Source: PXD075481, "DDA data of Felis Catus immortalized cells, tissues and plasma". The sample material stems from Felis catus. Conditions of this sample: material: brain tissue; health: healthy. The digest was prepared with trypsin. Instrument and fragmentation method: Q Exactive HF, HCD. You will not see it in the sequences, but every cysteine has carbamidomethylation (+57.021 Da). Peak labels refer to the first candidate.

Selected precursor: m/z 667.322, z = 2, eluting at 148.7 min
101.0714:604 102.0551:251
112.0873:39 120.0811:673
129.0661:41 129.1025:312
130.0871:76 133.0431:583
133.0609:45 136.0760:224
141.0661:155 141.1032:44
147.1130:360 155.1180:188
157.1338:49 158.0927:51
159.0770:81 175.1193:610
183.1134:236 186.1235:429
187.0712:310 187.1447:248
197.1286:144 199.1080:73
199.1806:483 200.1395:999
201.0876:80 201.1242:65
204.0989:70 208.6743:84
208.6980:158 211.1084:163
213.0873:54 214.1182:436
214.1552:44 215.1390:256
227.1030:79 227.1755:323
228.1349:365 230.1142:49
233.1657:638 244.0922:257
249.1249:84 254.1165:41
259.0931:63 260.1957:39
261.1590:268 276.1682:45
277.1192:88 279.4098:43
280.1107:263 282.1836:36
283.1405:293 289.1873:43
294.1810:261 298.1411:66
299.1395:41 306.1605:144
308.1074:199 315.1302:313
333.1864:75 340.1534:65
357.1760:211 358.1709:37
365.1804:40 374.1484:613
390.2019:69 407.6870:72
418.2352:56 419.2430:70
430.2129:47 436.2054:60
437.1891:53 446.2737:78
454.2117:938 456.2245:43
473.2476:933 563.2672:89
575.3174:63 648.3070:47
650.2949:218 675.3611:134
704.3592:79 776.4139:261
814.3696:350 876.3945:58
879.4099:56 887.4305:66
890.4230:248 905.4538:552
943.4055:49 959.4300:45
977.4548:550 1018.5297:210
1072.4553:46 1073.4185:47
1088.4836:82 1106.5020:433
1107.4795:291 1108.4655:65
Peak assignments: 102.0551: immonium E | 112.0873: immonium R-NH3 | 158.0927: y1-NH3 | 175.1193: y1 | 200.1395: a2 | 211.1084: b2-NH3 | 228.1349: b2 | 333.1864: y3 | 340.1534: b3-NH3 | 357.1760: b3 | 446.2737: y4 | 575.3174: y5 | 704.3592: y6 | 890.4230: y8 | 977.4548: y9 | 1088.4836: y10-H2O | 1106.5020: y10
Ranked matches:
  NLESGEEELASR (high, 99%)
Formula: C53H88N16O24
Explained intensity: 22%
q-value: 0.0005
Species: Felis catus
Order not shown by the fragments: N1-L2, G5-E6, A10-S11
Looks chimeric with: ADQIETQQLMR (2+, m/z 666.83): 187.0712: b2 | 306.1605: y2 | 315.1302: b3 | 419.2430: y3 | 675.3611: y5 | 776.4139: y6 | 905.4538: y7